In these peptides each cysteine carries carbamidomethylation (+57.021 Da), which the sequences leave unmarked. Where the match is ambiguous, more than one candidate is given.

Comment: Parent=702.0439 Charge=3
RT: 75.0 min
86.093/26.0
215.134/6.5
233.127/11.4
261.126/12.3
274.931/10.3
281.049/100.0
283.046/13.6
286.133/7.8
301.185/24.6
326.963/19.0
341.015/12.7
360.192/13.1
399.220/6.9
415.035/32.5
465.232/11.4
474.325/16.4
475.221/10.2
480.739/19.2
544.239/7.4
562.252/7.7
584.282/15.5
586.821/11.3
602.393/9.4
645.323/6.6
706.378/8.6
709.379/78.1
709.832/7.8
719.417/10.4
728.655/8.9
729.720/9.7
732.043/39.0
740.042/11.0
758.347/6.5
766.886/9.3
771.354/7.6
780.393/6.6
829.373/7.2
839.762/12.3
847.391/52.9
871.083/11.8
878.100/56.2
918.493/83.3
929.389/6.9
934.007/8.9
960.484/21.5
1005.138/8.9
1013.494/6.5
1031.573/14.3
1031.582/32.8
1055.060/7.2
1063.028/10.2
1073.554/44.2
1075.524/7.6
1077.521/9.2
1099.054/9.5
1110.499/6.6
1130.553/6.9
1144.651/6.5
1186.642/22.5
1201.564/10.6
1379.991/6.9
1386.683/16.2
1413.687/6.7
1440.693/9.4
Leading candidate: M[Oxidation]LVDSIGDIIISNDGATILK (0.99)
Mods: oxidation on M1
Theoretical neutral mass: 2103.1133 Da
Mass error: -1.6 ppm
Bonds covered: 10 of 19
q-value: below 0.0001
Protein: Thermosome subunit alpha (CPM_1359, A0A1N5VEY8)
Residues: 50-69
Protein's organism: Cuniculiplasma divulgatum
Neutral mass: 2103.110 Da
Peak labels: 474.325 = y4, 602.393 = y6, 918.493 = y9, 1031.573 = y10, 1144.651 = y11, 261.126 = b2, 360.192 = b3, 475.221 = b4, 562.252 = b5, 847.391 = b8, 960.484 = b9, 1073.554 = b10, 1186.642 = b11, 544.239 = b5-H2O, 829.373 = b8-H2O

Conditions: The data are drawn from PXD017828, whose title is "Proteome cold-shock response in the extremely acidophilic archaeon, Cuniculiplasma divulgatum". Biological source: Cuniculiplasma divulgatum. The sample: strain: S5 (JCM 30642T); material: cells; medium: modified DSMZ medium 88. Digestion: trypsin.